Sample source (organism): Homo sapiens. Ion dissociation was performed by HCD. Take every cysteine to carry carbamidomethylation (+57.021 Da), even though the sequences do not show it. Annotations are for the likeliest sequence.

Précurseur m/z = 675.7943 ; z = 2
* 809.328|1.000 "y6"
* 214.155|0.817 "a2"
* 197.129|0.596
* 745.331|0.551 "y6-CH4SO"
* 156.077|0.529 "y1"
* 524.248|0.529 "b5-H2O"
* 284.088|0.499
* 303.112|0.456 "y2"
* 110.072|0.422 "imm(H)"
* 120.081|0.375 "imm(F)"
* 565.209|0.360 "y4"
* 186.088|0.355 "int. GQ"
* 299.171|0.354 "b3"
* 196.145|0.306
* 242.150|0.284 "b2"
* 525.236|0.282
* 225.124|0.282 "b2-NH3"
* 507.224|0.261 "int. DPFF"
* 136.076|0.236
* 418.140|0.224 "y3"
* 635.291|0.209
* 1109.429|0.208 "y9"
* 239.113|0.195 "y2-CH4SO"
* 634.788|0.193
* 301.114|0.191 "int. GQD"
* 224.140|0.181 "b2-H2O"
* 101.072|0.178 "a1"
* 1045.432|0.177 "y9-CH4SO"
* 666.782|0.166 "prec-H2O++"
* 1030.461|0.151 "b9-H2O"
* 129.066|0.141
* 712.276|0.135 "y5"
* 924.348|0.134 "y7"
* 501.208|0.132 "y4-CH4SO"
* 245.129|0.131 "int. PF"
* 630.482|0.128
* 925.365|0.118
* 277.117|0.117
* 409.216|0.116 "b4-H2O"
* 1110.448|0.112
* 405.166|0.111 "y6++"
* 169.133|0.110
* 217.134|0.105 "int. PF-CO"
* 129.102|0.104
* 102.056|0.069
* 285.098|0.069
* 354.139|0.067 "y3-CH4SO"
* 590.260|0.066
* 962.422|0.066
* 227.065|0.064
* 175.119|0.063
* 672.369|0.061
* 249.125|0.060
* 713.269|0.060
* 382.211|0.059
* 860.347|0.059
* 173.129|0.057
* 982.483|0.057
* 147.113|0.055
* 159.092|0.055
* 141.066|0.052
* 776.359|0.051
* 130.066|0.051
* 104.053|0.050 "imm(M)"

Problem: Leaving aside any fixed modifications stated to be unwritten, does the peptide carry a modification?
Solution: Yes, it bears oxidation on M10.

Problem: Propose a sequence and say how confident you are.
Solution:
#1 QLGQDPFFDM[Oxidation]H | confident, 99%

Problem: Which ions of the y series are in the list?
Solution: y1, y2, y3, y4, y5, y6, y7 and y9.

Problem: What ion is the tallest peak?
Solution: The ion at m/z 809.328 is y6, corresponding to the last 6 residues (PFFDMH), charge 1+.

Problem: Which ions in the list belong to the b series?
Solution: b2 and b3.

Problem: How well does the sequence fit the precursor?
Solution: The calculated m/z comes out at 675.7928, for an error of +2.2 ppm.